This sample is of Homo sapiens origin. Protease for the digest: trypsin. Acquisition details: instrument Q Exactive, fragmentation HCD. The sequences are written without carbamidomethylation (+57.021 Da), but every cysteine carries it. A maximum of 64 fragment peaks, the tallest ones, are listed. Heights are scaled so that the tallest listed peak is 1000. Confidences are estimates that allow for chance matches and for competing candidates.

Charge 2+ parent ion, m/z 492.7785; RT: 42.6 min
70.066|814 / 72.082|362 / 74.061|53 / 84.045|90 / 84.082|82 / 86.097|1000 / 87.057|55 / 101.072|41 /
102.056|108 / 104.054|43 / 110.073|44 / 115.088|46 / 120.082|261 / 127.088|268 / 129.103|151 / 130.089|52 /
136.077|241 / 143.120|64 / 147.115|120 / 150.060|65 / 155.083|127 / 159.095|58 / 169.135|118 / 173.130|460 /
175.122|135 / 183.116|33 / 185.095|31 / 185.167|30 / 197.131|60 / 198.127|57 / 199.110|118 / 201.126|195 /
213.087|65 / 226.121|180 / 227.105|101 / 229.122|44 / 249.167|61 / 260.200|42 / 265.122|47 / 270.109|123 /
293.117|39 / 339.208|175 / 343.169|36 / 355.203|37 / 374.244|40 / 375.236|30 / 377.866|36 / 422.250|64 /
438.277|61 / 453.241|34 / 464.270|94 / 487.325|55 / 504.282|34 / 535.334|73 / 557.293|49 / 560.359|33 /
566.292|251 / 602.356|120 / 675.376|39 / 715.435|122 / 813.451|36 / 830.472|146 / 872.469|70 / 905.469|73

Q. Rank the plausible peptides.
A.
  GPDLDLNLK [99%]

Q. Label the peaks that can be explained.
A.
imm. P	70.066
imm. K-17	84.082
imm. L/I	86.097
imm. N	87.057
a2	127.088
y1-18	129.103
y1-17	130.089
y1	147.115
b2	155.083
internal-DL-28	201.126
internal-DL	229.122
y2	260.200
b3	270.109
y3	374.244
y8^2+	464.270
y4	487.325
y5	602.356
y6	715.435
y7-17	813.451
y7	830.472

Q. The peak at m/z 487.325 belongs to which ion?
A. m/z 487.325, ion y4, the last 4 residues (LNLK), charge 1+.

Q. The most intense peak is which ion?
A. That peak, m/z 86.097, is imm. L/I: the immonium ion of leucine or isoleucine.

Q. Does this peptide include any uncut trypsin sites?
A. The peptide contains none.